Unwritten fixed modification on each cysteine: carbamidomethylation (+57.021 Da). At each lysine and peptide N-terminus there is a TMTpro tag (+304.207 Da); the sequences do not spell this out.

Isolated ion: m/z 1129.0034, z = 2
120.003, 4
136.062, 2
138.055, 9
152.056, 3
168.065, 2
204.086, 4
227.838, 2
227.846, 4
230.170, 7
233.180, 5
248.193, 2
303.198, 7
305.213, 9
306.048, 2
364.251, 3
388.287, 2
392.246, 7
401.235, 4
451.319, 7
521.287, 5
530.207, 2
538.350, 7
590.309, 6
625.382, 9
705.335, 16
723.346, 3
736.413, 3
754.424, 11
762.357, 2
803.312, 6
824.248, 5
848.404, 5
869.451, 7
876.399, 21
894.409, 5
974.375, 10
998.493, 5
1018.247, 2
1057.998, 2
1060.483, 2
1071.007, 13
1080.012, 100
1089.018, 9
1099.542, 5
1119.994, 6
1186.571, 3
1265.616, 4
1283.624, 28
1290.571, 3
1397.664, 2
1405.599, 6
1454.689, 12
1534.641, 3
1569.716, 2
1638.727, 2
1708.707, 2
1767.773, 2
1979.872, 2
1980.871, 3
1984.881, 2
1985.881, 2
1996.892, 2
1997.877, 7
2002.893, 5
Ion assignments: 451.319 y1 +K; 538.350 y2 +S; 625.382 y3 +S; 754.424 y4 +E; 869.451 y5 +D; 998.493 y6 +E; 1099.542 y7 +T; 1186.571 y8 +S; 1283.624 y9 +P; 1397.664 y10 +N; 1454.689 y11 +G; 1569.716 y12 +D; 392.246 b1 +S; 521.287 b2 +E; 803.312 b4 +S(ph)D; 974.375 b6 +GN; 736.413 y4-H2O; 1265.616 y9-H2O; 1638.727 y13-H3PO4; 1767.773 y14-H3PO4; 590.309 b3-H3PO4; 705.335 b4-H3PO4; 762.357 b5-H3PO4; 876.399 b6-H3PO4; 1060.483 b8-H3PO4; 1290.571 b10-H3PO4; 1405.599 b11-H3PO4; 1534.641 b12-H3PO4; 1708.707 b14-H3PO4; 364.251 a1; 1080.012 precursor-H3PO4++; 1119.994 precursor-H2O++; 530.207 int. PSTED; 305.213 intact tag
First choice: SES(ph)DGNPSTEDESSK [confident]
Theoretical neutral mass: 2255.9928 Da | Intensity explained: 71% | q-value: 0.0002 | Protein: Homeobox protein SIX4 (SIX4, Q9UIU6) | Protein positions: 288-302

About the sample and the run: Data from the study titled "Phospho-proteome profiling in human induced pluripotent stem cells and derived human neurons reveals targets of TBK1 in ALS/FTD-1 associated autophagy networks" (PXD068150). In terms of species, the sample is from Homo sapiens. The sample: method: TMTpro 18-plex, Orbitrap HCD MS2. Peptides were generated by digestion with trypsin. The data were collected using HCD fragmentation.